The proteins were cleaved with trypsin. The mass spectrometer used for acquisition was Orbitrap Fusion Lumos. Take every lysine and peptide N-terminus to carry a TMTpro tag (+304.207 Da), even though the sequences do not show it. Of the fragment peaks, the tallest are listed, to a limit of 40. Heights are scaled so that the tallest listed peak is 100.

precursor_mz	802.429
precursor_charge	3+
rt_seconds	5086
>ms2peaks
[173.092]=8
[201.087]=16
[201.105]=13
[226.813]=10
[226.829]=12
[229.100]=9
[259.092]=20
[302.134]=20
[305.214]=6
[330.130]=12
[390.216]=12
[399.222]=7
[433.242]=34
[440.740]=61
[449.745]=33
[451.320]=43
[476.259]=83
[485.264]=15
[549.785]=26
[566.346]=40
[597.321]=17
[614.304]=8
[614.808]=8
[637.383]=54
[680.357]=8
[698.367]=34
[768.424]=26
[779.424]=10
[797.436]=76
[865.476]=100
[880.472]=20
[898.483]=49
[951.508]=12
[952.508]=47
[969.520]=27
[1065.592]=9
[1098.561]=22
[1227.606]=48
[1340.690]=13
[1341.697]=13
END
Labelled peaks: 173.092 TA internal; 201.087 AE internal; 201.105 PM-CO internal; 229.100 PM internal; 259.092 EE internal; 302.134 TAE internal; 305.214 whole tag; 330.130 AEE internal; 433.242 y5++; 451.320 y1+; 485.264 EELL internal; 566.346 y2+; 597.321 b2+; 637.383 y3+; 680.357 b3-H2O+; 698.367 b3+; 768.424 y4+; 779.424 b4-H2O+; 797.436 b4+; 865.476 y5+; 880.472 b5-H2O+; 898.483 b5+; 951.508 b6-H2O+; 952.508 y6+; 969.520 b6+; 1065.592 y7+; 1098.561 b7+; 1227.606 b8+; 1340.690 b9+; 1341.697 b9+ isotope
ID: YETVTAEELLSPMADK
Reliability: very strong, 99%
Molecular formula: C94[13C]14H175N19[15N]4O35S; Calculated monoisotopic mass: 2404.2693 Da; Explained intensity: 76%; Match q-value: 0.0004; Measured neutral mass: 2404.265 Da